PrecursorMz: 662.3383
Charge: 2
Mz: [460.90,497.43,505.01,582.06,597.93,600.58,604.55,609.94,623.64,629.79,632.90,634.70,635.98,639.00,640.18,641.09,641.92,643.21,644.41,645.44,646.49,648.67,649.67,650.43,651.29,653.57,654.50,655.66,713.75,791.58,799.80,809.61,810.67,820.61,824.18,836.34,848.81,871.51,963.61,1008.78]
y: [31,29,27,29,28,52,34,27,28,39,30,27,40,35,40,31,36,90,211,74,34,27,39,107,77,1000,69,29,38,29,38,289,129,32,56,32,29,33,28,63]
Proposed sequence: EWAQPHVDTLK
Match probability: 0.98
Modifications: none; Chemical formula: C60H90N16O18; Mass error: +0.1 ppm; Explained intensity: 46%; Backbone bonds with an ion: 2 of 10; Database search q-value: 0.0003
Annotation:
653.57 → parent-H2O++
809.61 → y7
810.67 → y7 isotope
963.61 → b8

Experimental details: Sampled organism(s): Selaginella moellendorffii. Sample conditions: run type: fraction series; material: green tissue; extract: native protein extract, size exclusion chromatography; fraction: SEC fraction 04. The protease here was trypsin. The peptides were measured on Orbitrap Fusion Lumos. Fragments were measured at unit resolution, so match them within 0.5 m/z.